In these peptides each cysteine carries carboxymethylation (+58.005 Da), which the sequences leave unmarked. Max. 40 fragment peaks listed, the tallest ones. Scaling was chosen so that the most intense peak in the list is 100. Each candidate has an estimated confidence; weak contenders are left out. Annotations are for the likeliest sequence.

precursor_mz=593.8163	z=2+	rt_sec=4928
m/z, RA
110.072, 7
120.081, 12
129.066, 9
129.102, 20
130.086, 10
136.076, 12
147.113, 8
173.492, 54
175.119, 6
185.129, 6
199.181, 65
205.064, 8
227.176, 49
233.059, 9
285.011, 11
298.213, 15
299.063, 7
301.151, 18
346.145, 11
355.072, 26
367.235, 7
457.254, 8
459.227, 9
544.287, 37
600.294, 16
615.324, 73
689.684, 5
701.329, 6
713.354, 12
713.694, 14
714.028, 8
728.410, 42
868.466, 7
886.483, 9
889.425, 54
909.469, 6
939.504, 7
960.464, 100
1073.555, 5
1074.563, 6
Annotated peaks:
ion	m/z
y(3)	301.151
y(4)	457.254
y(5)	544.287
y(6)	615.324
y(7)	728.410
y(8)	889.425
y(9)	960.464
y(10)	1073.555
b(2)	227.176
b(3)	298.213
b(4)	459.227
b(8)	886.483
y(1)-H2O	129.066
b(8)-H2O	868.466
a(2)	199.181
LA internal	185.129
AC-CO internal	205.064
AC internal	233.059
LAC internal	346.145
y(10) M+1	1074.563
Candidate: LLACIASRPGQ
Confidence in the match: 99%
Error: +0.4 ppm
Bond coverage: 8 of 10
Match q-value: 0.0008
Protein: Small ribosomal subunit protein eS8 (RPS8, P62241)
Position in protein: 171-181
Precursor neutral mass: 1185.618 Da

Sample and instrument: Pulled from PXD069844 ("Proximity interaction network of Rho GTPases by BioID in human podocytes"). The biological material was derived from Homo sapiens. Sample details: material: immortalized podocytes, streptavidin pulldown; treatment: BioID bait Cdc42; genotype: wild type. Protein cleavage by trypsin. Instrument of acquisition: Orbitrap Fusion.